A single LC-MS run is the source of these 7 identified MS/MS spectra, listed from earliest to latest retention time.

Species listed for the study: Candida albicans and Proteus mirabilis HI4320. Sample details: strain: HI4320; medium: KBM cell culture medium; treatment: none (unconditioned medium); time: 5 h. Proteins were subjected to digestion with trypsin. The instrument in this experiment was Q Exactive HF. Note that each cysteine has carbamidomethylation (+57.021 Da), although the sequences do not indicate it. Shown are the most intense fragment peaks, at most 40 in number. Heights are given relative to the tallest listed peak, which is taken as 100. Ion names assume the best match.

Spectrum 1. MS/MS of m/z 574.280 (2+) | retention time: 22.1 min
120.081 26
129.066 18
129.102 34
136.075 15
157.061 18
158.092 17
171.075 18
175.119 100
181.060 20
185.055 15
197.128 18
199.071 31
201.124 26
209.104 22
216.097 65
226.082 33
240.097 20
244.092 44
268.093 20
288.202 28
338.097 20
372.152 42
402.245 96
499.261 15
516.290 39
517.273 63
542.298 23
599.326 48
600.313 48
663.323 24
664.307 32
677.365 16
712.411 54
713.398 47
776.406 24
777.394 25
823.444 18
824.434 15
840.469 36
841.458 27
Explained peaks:
  158.092 y1-NH3
  175.119 y1
  216.097 a2
  226.082 b2-H2O
  244.092 b2
  288.202 y2
  372.152 b3
  402.245 y3
  499.261 y4-NH3
  516.290 y4
  599.326 y5-CH4SO
  663.323 y5
  712.411 y6-CH4SO
  776.406 y6
  840.469 y7-CH4SO
Sequences that fit:
* NEQLM(ox)NNIR: 99%
Modified residues: oxidation on M5
Share of listed intensity explained: 51%
Bond coverage: 7 of 8
Species: Proteus mirabilis
Order not shown by the fragments: N1-E2

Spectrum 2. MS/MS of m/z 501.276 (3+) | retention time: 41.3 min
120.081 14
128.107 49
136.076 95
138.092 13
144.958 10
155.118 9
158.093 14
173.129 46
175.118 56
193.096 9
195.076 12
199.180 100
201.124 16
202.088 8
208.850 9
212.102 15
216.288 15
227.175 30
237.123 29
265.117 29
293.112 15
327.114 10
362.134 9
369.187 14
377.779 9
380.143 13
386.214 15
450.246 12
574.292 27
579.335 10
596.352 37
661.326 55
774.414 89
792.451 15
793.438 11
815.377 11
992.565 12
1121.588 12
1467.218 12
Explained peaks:
  136.076 imm. Y
  158.093 y1-NH3
  173.129 a2
  175.118 y1
  201.124 b2
  362.134 internal-YES-H2O
  369.187 y3-NH3
  380.143 internal-YES
  386.214 y3
  579.335 y5-NH3
  596.352 y5
  792.451 y7-NH3
  992.565 y9-NH3
  1121.588 y10-NH3
Sequences that fit:
* VTYESIGRPLPNR: 90%
Modified residues: none
Share of listed intensity explained: 38%
Bond coverage: 4 of 12
Species: Proteus mirabilis
Order not shown by the fragments: V1-T2, Y3-R8, P9-L10, P11-N12

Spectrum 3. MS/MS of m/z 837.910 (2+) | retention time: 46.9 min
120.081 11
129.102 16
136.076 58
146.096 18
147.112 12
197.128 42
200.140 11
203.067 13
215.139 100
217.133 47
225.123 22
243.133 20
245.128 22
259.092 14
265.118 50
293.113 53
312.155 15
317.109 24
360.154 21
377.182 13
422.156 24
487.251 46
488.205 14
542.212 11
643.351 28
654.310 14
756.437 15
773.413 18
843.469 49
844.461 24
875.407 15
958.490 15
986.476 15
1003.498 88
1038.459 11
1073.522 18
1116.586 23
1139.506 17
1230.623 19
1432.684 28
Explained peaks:
  129.102 y1-H2O
  147.112 y1
  203.067 internal-SD
  215.139 a2
  225.123 b2-H2O
  243.133 b2
  312.155 b3-H2O
  317.109 internal-SDN
  487.251 y4
  542.212 b5-NH3
  643.351 y5
  654.310 b6-H2O
  756.437 y6
  843.469 y7
  986.476 y8-NH3
  1003.498 y8
  1116.586 y9
  1230.623 y10
  1432.684 y12
Sequences that fit:
* ELSDNLCSLRPNEK: 99%
Modified residues: only the fixed ones
Share of listed intensity explained: 52%
Bond coverage: 9 of 13
Species: Proteus mirabilis
Order not shown by the fragments: E1-L2, S3-D4, P11-E13

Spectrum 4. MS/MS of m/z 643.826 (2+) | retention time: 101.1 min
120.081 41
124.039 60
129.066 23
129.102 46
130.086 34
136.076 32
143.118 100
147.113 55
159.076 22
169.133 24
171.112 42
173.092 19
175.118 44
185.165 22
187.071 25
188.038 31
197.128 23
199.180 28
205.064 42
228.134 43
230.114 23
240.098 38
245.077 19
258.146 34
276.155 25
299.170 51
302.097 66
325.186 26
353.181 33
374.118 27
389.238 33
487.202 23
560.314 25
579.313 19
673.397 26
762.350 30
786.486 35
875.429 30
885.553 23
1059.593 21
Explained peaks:
  129.102 y1-H2O
  130.086 y1-NH3
  147.113 y1
  240.098 b2
  258.146 y2-H2O
  276.155 y2
  325.186 a3
  353.181 b3
  579.313 y11-H2O²⁺
Sequences that fit:
* (pyro)-QQLANISAAMEK: 90%
Modified residues: cyclisation to pyroglutamate on the N-terminus
Share of listed intensity explained: 23%
Bond coverage: 4 of 11
Species: Proteus mirabilis
Order not shown by the fragments: Q1-Q2, A4-M10
Probably co-isolated: DADVVLISAGVAR, 2+, precursor 643.36. Ions: y1 175.118, b2 187.071, b3 302.097, y6 560.314, y7 673.397, y8 786.486, y9 885.553

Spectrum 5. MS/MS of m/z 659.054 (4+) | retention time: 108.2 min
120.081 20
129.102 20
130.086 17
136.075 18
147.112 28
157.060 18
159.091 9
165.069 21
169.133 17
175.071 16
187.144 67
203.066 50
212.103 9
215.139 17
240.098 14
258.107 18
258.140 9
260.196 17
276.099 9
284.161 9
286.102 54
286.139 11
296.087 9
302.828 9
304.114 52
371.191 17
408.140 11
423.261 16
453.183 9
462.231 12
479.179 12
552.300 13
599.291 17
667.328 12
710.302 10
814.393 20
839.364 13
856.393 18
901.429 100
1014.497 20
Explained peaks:
  129.102 y1-H2O
  130.086 y1-NH3
  136.075 imm. Y
  147.112 y1
  159.091 imm. W
  212.103 b2-CH4SO
  258.140 y2-H2O
  276.099 b2
  286.139 y6³⁺
  462.231 y3
  599.291 y4
  839.364 y6-NH3
  856.393 y6
Sequences that fit:
* M(ox)QEQYRPEDIEQTIQEHWEK: 90%
Modified residues: oxidation on M1
Share of listed intensity explained: 23%
Bond coverage: 5 of 19
Species: Proteus mirabilis
Order not shown by the fragments: M1-Q2, E3-I14, Q15-E16, W18-E19

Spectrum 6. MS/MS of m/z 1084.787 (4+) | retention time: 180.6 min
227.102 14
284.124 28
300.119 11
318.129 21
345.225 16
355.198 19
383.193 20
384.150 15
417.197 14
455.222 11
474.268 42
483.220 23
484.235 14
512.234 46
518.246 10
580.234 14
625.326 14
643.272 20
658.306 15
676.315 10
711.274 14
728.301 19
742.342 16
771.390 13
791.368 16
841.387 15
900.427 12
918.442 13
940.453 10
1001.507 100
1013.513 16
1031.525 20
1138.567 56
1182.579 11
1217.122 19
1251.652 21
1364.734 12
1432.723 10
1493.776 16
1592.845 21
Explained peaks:
  227.102 internal-PE
  284.124 internal-PEG
  300.119 b3-H2O
  318.129 b3
  345.225 y3
  383.193 internal-PEGV
  384.150 internal-PGDN
  417.197 b4
  474.268 y4
  483.220 internal-PGDNV
  512.234 internal-PEGVE
  518.246 b5
  643.272 internal-PEGVEM
  658.306 b7-H2O
  676.315 b7
  771.390 b8-H2O
  791.368 y7
  900.427 b9-H2O
  918.442 b9
  1001.507 y9
  1013.513 b10-H2O
  1031.525 b10
  1138.567 y10
  1217.122 y22²⁺
  1251.652 y11
  1364.734 y12
  1493.776 y13
  1592.845 y14
Sequences that fit:
* TTDVTGTIELPEGVEMVMPGDNVNMIVELIHPIAMDEGLR: 90%
Modified residues: none
Share of listed intensity explained: 79%
Bond coverage: 16 of 39
Species: Proteus mirabilis
Order not shown by the fragments: T1-D3, G6-T7, I8-E9, P11-M18, P19-I26, P32-I33, A34-D36, G38-R40

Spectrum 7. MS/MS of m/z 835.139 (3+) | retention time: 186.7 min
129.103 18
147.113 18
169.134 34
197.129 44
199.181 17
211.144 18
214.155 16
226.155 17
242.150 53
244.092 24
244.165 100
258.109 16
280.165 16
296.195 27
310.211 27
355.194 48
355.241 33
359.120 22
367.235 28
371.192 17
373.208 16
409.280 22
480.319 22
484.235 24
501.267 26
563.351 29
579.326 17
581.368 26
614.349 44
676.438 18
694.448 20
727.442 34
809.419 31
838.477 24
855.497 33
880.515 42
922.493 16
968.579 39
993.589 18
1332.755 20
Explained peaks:
  129.103 y1-H2O
  147.113 y1
  169.134 internal-PV-CO
  197.129 internal-PV
  211.144 b2
  214.155 internal-IQ-CO
  226.155 y2-H2O
  242.150 internal-IQ
  244.092 internal-NE
  244.165 y2
  258.109 internal-QE
  296.195 internal-PVV
  310.211 b3
  355.194 y3-H2O
  359.120 internal-NED
  367.235 internal-PVVA
  371.192 internal-LQE
  373.208 y3
  409.280 b4
  480.319 b5
  484.235 y4-NH3
  501.267 y4
  563.351 b6-H2O
  581.368 b6
  614.349 y5
  676.438 b7-H2O
  694.448 b7
  727.442 y6
  838.477 y7-NH3
  855.497 y7
  880.515 b9
  968.579 y8
  993.589 b10
Sequences that fit:
* LPVVATLGELNEDALIQILQEPK: 99%
Modified residues: none
Share of listed intensity explained: 87%
Bond coverage: 16 of 22
Species: Proteus mirabilis
Order not shown by the fragments: L1-P2, G8-E9, N11-L15
Probably co-isolated: WTSQSSLDLGVPVTLITESVFAR, 3+, precursor 836.11. Ions: y5 579.326, y7 809.419, y8 922.493, y12 1332.755